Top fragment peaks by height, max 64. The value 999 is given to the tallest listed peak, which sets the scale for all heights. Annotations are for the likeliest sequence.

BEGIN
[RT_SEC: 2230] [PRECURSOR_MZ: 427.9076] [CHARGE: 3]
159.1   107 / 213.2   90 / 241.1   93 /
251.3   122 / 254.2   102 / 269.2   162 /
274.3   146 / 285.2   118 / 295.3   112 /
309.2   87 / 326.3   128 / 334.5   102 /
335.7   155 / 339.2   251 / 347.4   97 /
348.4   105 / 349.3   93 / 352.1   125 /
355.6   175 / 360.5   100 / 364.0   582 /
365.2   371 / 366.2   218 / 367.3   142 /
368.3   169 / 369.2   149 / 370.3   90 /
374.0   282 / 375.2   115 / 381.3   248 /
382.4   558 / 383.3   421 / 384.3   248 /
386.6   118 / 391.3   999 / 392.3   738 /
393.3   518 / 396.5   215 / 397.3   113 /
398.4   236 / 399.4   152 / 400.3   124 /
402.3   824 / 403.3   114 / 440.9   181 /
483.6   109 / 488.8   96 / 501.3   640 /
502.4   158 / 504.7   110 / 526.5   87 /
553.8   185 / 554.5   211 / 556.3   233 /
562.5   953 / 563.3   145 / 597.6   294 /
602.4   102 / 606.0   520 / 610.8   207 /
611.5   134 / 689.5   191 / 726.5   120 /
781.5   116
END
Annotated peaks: 274.3 (y2) | 402.3 (y3) | 501.3 (y4) | 726.5 (y6) | 364.0 (y6^2+) | 488.8 (y8^2+) | 562.5 (y9^2+) | 606.0 (y10^2+) | 159.1 (b2) | 556.3 (b5) | 781.5 (b7) | 391.3 (b7^2+) | 440.9 (b8^2+) | 504.7 (b9^2+) | 554.5 (b10^2+) | 382.4 (b7-H2O^2+) | 403.3 (y3 isotope) | 502.4 (y4 isotope)
Interpretation: ASFHIPQVQVR - 99%
Calculated monoisotopic mass: 1280.6990 Da
Mass error: +1.6 ppm
Explained intensity: 44%
Bonds covered: 8 of 10
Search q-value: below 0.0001
Source protein: Programmed cell death 1 ligand 2 (PDCD1LG2, Q9BQ51)
Location: 85-95
Measured neutral mass: 1280.701 Da
Order not shown by the fragments: H4-I5, P6-Q7

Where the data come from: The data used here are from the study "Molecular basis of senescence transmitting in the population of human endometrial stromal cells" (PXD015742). The sample was sourced from Homo sapiens. The proteins underwent trypsin digestion. Mass spectrometer: LTQ Orbitrap Velos. The fragment scans are low resolution (about ±0.5 m/z).